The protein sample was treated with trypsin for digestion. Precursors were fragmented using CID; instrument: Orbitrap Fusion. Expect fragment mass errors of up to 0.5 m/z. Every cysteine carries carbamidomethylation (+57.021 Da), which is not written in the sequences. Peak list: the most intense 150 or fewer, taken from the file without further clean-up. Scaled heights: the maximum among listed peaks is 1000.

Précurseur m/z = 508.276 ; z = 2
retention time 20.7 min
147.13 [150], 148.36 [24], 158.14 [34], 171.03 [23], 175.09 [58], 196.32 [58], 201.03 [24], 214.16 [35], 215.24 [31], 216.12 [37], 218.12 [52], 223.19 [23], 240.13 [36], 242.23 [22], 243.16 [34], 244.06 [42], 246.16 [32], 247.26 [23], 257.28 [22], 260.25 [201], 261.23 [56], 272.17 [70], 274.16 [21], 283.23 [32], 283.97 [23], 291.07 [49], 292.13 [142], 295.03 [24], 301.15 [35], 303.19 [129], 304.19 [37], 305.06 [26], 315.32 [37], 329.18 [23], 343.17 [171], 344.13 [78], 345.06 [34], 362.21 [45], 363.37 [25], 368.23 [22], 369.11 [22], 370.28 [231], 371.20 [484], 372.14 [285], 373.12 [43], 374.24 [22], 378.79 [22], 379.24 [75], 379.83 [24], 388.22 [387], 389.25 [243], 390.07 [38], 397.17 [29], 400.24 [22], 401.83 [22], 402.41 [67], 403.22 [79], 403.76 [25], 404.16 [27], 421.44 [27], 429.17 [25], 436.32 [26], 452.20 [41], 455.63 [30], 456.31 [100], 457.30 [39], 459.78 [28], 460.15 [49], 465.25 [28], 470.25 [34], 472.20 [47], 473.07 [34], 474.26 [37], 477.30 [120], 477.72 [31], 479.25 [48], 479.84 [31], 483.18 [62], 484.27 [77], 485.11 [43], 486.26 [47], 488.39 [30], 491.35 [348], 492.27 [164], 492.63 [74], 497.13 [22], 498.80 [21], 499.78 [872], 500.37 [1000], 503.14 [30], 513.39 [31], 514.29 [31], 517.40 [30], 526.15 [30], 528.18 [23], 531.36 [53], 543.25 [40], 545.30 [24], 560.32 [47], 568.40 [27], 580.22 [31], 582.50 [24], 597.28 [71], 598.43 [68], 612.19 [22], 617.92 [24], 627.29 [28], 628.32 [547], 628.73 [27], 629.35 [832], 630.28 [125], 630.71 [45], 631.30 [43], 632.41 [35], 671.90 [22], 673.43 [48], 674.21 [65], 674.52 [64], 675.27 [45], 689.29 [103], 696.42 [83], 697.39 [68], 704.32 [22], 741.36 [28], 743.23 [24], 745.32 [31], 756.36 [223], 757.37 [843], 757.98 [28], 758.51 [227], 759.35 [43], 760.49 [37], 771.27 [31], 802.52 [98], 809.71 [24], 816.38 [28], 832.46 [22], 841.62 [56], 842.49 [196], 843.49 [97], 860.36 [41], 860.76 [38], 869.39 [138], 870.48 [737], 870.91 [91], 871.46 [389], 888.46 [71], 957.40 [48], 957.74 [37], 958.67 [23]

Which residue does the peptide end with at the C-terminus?
It is lysine (K).

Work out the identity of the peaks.
147.13,y1
214.16,b2
260.25,y2
343.17,b3
370.28,y3-H2O
371.20,y3-NH3
388.22,y3
456.31,b4
457.30,b4 isotope
560.32,y5
628.32,b6
673.43,y6
756.36,b7
802.52,y7
842.49,y8-NH3
843.49,y8-NH3 isotope
869.39,b8

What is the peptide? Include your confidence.
RGELGDQIK
Conf.: secure

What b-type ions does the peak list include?
b2, b3, b4, b6, b7 and b8.

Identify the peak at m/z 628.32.
The signal at m/z 628.32 is annotated b6: the first 6 residues (RGELGD), charge 1+.

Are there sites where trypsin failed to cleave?
1 missed, following R1.

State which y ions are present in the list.
y1, y2, y3, y5, y6 and y7.